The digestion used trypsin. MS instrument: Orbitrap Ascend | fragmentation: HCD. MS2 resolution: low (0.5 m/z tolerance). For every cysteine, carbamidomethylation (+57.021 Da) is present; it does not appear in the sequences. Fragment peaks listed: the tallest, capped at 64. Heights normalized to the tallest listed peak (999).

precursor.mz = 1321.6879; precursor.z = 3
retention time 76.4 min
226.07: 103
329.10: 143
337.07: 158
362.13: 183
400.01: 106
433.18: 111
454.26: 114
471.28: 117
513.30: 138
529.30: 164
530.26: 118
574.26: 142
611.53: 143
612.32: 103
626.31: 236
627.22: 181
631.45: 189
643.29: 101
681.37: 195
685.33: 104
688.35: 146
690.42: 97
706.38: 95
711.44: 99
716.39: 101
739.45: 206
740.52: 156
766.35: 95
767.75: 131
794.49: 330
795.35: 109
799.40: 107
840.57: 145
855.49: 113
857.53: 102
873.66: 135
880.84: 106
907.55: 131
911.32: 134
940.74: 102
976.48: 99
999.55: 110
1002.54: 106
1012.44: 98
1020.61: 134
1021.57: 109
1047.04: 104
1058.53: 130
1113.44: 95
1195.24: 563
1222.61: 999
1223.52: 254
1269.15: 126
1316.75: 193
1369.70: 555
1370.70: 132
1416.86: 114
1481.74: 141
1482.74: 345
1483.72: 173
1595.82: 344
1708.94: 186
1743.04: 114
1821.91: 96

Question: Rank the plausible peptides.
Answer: FVDVLGLEEESLGSVPAPACALLLLFPLTAQHENFR(+10) [almost certain, 99%]

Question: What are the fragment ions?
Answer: 1012.44 is y8+, 1222.61 is y10+ +PL, 1369.70 is y11+ +F, 685.33 is y11++, 1482.74 is y12+ +L, 1595.82 is y13+ +L, 1708.94 is y14+ +L, 1195.24 is y21++, 1316.75 is y24++ +GSV, 1416.86 is y26++ +SL, 1481.74 is y27++ +E, 362.13 is b3+ +FVD, 574.26 is b5+ +VL, 631.45 is b6+ +G, 1002.54 is b9+ +LEE, 855.49 is b8-H2O+, 1113.44 is b10-H2O+, 716.39 is a7+, 1743.04 is y32-H2O++ or b17+, 1821.91 is b18-H2O+ or y15+, 1223.52 is y10+ 13C, 1483.72 is y12+ 13C

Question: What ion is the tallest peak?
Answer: The m/z 1222.61 peak is y10+, meaning the last 10 residues (PLTAQHENFR), charge 1+.